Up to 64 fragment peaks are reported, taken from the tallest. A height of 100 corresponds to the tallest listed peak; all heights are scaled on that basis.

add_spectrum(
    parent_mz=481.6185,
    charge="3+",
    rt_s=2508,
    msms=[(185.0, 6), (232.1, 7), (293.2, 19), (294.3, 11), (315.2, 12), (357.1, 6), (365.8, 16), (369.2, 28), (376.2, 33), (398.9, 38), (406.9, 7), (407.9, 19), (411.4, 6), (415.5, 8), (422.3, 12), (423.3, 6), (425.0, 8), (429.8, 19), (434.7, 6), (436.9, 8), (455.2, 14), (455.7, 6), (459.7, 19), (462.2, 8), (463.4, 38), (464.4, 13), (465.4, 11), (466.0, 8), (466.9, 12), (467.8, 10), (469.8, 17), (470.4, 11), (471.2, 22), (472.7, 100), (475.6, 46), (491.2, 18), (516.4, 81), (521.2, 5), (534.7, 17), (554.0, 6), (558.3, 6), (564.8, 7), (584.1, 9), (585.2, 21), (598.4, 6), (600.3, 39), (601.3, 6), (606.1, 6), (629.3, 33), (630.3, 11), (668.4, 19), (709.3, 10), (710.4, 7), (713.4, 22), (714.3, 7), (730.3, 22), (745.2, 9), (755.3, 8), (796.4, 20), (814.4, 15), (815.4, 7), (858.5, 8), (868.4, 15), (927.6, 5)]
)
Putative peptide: (tmt)-AGIELTLFHGR, 99%
Modified residues: a TMT 6/10/11-plex tag on the N-terminus | Molecular formula: C63[13C]4H108N17[15N]O17 | Precursor mass error: +6.4 ppm | Intensity explained: 45% | Cleavages seen: 7 of 10 | Protein: Phosphoenolpyruvate carboxylase (ppc, Q8X743) | Protein positions: 571-581 | Taxon: Escherichia coli | Residues whose order the peaks leave open: A1-I3, G10-R11
Explained peaks: 185.0 y3 2+ | 232.1 y2 | 315.2 y5 2+ | 365.8 y6 2+ | 369.2 y3 | 398.9 b6-H2O 2+ | 407.9 b6 2+ | 422.3 y7 2+ | 471.2 b3 | 475.6 precursor-H2O 3+ | 516.4 y4 | 600.3 b4 | 601.3 b4 13C | 629.3 y5 | 630.3 y5 13C | 713.4 b5 | 714.3 b5 13C | 730.3 y6 | 796.4 b6-H2O | 814.4 b6 | 815.4 b6 13C | 927.6 b7

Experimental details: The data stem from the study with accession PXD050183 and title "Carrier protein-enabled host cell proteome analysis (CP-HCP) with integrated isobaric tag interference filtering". The sample was sourced from Escherichia coli. The sample: strain: DH5-alpha; material: cell lysate digest; medium: LB broth. Cleavage enzyme: trypsin. Mass spectrometer Orbitrap Fusion, fragmentation CID. The fragment scans are low resolution (about ±0.5 m/z).